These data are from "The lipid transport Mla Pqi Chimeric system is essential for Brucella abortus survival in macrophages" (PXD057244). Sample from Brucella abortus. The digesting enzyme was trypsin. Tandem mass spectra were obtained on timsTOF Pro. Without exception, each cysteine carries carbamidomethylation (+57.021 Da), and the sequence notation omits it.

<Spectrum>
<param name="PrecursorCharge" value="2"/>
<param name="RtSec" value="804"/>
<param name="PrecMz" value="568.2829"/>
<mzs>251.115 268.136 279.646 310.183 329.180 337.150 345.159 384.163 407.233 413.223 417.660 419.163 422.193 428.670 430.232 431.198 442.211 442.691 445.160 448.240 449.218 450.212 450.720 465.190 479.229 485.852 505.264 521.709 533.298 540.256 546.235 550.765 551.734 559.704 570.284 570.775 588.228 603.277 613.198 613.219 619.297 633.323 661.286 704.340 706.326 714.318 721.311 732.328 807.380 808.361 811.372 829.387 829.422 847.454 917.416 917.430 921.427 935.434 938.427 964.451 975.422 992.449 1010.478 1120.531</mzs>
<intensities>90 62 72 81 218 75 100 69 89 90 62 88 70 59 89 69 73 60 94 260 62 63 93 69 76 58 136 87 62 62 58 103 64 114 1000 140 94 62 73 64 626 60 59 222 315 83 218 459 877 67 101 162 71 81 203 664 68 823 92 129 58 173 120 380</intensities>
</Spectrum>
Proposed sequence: SIQTSGNCIR, 99%
Modified residues: only the fixed ones; Elemental formula: C44H78N16O17S; Share of listed intensity explained: 38%; Cleavages seen: 5 of 9; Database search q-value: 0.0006; From protein: CysI, sulfite reductase (NADPH) hemoprotein beta-component (cysI, Q57FJ6); Residues the ladder does not order: S1-I2, G6-N7, C8-R10
Fragment assignments: 329.180 (b3), 345.159 (y6-NH3^2), 430.232 (b4), 448.240 (y3), 619.297 (y5), 706.326 (y6), 807.380 (y7), 917.430 (y8-H2O), 935.434 (y8)